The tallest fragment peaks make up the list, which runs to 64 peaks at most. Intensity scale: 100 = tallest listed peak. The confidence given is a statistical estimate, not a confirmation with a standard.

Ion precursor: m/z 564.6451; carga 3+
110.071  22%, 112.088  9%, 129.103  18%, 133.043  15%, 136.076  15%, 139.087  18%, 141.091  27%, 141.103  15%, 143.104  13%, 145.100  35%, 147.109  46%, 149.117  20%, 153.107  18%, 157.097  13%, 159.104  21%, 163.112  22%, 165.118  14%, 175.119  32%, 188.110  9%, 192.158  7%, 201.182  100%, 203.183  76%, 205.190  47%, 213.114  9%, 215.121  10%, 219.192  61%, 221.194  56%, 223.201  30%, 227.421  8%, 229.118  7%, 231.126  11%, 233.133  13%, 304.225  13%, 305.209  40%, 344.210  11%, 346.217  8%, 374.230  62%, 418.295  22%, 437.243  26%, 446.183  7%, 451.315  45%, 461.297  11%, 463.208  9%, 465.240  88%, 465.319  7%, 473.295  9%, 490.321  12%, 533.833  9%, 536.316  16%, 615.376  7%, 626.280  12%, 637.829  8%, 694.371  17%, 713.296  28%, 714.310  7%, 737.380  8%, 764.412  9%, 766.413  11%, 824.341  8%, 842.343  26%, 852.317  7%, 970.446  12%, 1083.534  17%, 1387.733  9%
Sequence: [+304.2054]-LK[+304.2054]ESYC[+57.0215]QR - 90%
Theoretical neutral mass: 1690.9286 Da | Mass error: -8.9 ppm | Intensity explained: 16% | Bond coverage: 6 of 7 | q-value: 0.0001
Peak assignments: 112.09 -> immonium R-NH3 | 133.04 -> immonium C(cam) | 136.08 -> immonium Y | 175.12 -> y1 | 418.30 -> b1 | 446.18 -> y3-NH3 | 463.21 -> y3 | 490.32 -> b3++ | 533.83 -> b4++ | 615.38 -> b5++ | 626.28 -> y4 | 637.83 -> y7++ | 713.30 -> y5 | 824.34 -> y6-H2O | 842.34 -> y6

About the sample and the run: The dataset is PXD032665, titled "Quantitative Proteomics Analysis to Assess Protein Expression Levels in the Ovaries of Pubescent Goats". Biological source: Capra hircus. Sample details: strain: Anhui white goat; material: ovary; itraq mix: prepubertal and pubertal ovaries. The proteins underwent trypsin digestion. Instrument = Q Exactive HF.